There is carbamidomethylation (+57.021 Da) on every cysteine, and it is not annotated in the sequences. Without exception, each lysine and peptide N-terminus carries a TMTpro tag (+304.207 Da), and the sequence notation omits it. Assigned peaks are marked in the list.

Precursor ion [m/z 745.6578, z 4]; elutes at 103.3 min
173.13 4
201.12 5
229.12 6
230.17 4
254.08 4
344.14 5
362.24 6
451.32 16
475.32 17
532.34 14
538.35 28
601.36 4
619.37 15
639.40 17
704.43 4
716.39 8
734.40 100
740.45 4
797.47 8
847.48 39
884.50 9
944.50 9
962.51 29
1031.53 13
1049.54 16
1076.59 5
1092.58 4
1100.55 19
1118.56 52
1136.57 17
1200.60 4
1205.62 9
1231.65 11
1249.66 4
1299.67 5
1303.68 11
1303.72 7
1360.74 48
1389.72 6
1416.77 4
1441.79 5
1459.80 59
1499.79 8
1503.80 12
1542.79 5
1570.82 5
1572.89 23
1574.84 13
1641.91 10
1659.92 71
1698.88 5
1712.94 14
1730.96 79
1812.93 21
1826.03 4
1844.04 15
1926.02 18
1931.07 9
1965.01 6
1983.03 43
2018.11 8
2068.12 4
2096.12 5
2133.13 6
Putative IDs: not identified

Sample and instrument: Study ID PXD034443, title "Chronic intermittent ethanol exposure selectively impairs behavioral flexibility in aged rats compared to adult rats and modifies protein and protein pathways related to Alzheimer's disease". Species of origin: Rattus norvegicus. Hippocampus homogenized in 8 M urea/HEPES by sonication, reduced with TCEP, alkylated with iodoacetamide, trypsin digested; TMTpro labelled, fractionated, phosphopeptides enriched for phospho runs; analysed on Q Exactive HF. Sample details: material: hippocampus; time: young adult (8 weeks old at start); tmt mix: ethanol gavage and water gavage rats; fraction: 14. Enzyme used for proteolysis: trypsin. The instrument was Q Exactive HF.